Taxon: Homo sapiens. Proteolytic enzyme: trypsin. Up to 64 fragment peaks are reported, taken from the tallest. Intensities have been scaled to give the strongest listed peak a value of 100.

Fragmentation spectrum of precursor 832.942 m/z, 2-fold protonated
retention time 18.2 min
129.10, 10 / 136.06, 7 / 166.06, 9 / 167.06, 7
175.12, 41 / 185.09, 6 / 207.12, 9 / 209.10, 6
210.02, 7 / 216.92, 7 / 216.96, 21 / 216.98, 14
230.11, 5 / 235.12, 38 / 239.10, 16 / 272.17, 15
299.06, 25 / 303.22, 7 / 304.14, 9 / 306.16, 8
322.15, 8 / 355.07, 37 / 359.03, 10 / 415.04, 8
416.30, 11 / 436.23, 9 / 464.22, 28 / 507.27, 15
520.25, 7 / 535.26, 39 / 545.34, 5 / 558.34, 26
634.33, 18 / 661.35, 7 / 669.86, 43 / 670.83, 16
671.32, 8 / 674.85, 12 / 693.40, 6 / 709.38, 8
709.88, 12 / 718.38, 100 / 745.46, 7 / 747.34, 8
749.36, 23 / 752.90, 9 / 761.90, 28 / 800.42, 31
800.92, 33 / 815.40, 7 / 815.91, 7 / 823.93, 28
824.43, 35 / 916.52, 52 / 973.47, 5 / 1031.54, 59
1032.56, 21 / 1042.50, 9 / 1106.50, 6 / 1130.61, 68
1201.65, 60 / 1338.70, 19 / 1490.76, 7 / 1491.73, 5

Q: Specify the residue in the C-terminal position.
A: Residue: arginine (R).

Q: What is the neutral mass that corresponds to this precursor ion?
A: 1663.869 Da = 2 × (m/z − 1.00728).

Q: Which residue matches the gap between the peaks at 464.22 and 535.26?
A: The residue matching the gap of 71.04 is alanine (A), residue mass 71.04.

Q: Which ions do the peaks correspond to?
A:
y1 +R 175.12
y2 +K 303.22
y3 +L 416.30
y4 +E 545.34
y6 +TV 745.46
y8 +GN 916.52
y9 +D 1031.54
y10 +V 1130.61
y11 +A 1201.65
y12 +H 1338.70
y12++ 669.86
y13++ +P 718.38
y14++ +S 761.90
b3 +AAS 230.11
b5 +PH 464.22
b6 +A 535.26
b7 +V 634.33
b8 +D 749.36
b15 1490.76
y9-H2O++ 507.27
y12-NH3++ 661.35
y13-H2O++ 709.38
y14-H2O++ 752.90
a5 436.23
precursor-H2O++ 823.93
precursor-NH3++ 824.43
internal SP 185.09
internal PH-CO 207.12
internal HA 209.10
internal PH 235.12
internal SPH-H2O 304.14
internal PHA 306.16
internal SPH 322.15
internal PHAVD 520.25
y13-H2O++ isotope 709.88

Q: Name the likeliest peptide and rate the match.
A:
1) AASPHAVDGNTVELKR | 0.99

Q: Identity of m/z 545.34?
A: The m/z 545.34 peak is y4, meaning the last 4 residues (ELKR), charge 1+.

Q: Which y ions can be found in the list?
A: y1, y2, y3, y4, y6, y8, y9, y10, y11, y12, y13 and y14.